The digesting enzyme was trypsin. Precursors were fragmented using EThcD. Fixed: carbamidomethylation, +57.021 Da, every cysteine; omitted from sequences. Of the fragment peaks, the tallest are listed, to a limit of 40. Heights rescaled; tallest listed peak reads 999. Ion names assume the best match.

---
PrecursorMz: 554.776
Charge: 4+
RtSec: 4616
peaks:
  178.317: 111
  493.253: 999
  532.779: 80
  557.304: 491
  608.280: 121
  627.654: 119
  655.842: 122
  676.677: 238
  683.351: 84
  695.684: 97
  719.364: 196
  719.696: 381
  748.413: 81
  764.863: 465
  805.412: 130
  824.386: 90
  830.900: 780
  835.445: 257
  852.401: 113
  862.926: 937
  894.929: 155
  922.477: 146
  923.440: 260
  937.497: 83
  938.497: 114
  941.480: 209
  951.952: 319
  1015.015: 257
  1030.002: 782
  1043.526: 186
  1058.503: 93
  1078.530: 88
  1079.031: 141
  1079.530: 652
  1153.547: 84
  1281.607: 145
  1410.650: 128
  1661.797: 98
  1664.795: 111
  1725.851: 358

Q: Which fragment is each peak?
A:
| m/z | ion |
|---|---|
| 655.842 | y11(2+) |
| 557.304 | z5 |
| 532.779 | z9(2+) |
| 683.351 | z12(2+) +AMV |
| 805.412 | z14(2+) +FP |
| 862.926 | z15(2+) +D |
| 627.654 | z16(3+) +R |
| 676.677 | z17(3+) +F |
| 695.684 | z18(3+) +G |
| 493.253 | c4 |
| 608.280 | c5 +D |
| 852.401 | c7 +FP |
| 923.440 | c8 +A |
| 1153.547 | c10 +MV |
| 1281.607 | c11 +Q |
| 1410.650 | c12 +E |
| 830.900 | c14(2+) +LH |
| 894.929 | c15(2+) +Q |
| 951.952 | c17(2+) +GG |
| 1030.002 | c18(2+) +R |
| 937.497 | z8+1 |
| 1725.851 | z15+1 |

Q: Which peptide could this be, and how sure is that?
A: DGFRDFPAMVQELHQGGRR (prob. 99%)

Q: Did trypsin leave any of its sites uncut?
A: 2 found, after R4 and R18.